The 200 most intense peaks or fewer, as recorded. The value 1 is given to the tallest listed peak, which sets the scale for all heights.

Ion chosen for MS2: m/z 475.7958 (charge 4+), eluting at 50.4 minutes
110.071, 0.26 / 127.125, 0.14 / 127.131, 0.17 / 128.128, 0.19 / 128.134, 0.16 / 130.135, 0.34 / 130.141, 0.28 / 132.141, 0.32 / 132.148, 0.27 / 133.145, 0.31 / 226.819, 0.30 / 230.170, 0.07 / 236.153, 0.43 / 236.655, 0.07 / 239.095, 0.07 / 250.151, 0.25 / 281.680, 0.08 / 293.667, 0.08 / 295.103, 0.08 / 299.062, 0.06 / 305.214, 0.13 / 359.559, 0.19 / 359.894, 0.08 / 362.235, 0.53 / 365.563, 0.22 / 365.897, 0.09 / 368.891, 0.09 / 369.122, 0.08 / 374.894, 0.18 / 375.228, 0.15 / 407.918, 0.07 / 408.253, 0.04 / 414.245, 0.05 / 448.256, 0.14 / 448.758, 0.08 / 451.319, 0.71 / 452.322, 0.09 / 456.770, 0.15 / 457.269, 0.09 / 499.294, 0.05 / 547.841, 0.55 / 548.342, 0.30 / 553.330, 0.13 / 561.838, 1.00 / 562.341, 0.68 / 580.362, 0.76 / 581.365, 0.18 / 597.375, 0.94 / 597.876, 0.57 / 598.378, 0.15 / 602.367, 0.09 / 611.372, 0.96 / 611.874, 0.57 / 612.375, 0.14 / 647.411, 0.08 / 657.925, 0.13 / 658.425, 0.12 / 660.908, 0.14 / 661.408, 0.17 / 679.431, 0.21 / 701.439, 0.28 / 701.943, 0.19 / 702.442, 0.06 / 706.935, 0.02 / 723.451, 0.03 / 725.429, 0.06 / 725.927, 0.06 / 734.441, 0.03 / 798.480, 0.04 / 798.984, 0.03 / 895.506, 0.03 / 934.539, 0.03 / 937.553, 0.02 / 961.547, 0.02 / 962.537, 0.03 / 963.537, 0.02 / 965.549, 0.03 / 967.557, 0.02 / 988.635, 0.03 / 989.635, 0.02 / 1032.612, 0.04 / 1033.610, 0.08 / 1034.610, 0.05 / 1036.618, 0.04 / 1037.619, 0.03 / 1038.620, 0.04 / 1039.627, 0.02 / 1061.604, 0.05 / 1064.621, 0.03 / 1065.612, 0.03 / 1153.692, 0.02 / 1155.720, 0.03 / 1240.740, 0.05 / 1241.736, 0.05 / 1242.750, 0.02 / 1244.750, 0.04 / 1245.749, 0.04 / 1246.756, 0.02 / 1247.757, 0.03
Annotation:
- y1 +K[TMTpro], 451.319
- y2 +E, 580.362
- y3 +V, 679.431
- y6 +PLV, 988.635
- y9^2 +GIR, 657.925
- y10^2 +S, 701.439
- b1 +[TMTpro]-G, 362.235
- b2 +H, 499.294
- b2^2, 250.151
- b3^2 +S, 293.667
- b6^2 +GIR, 456.770
- b8^2 +PL, 561.838
- b8^3, 374.894
- b9^2 +V, 611.372
- b9^3, 407.918
- b10^2 +V, 660.908
- b11^2 +E, 725.429
- y2-18^2, 281.680
- b6-17, 895.506
- b6-17^2, 448.256
- b8-17^2, 553.330
- b9-18^2, 602.367
- int(SGIR), 414.245
- imm. H, 110.071
- cleaved tag, 305.214
- reporter, 127.125
- reporter, 127.131
- reporter, 128.128
- reporter, 128.134
- reporter, 130.135
- reporter, 130.141
- reporter, 132.141
- reporter, 132.148
- reporter, 133.145
- b8^3 isotope, 375.228
- b9^3 isotope, 408.253
- b6-17^2 isotope, 448.758
- y1 isotope, 452.322
- b6^2 isotope, 457.269
- b8^2 isotope, 562.341
- y2 isotope, 581.365
- b9^2 isotope, 611.874
- b9^2 2nd isotope, 612.375
- y9^2 isotope, 658.425
- b10^2 isotope, 661.408
- y10^2 isotope, 701.943
- y10^2 2nd isotope, 702.442
- b11^2 isotope, 725.927
- y6 isotope, 989.635
Shortlist:
1. [TMTpro]-GHSGIRPLVVEK[TMTpro] 0.99
Elemental formula: C73[13C]14H148N20[15N]4O22
Matched intensity: 67%
Bonds covered: 8 of 11
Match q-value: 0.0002
Organism: Bdellovibrio bacteriovorus

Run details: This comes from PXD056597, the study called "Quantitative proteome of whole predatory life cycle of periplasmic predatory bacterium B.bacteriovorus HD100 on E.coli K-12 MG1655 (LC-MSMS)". Taxonomy: Bdellovibrio bacteriovorus HD100. Sample details: strain: HD100 and K-12 MG1655; material: cell pellet; genotype: wild type; medium: Ca/HEPES buffer. Digestion protease: trypsin. The instrument used was Orbitrap Fusion Lumos.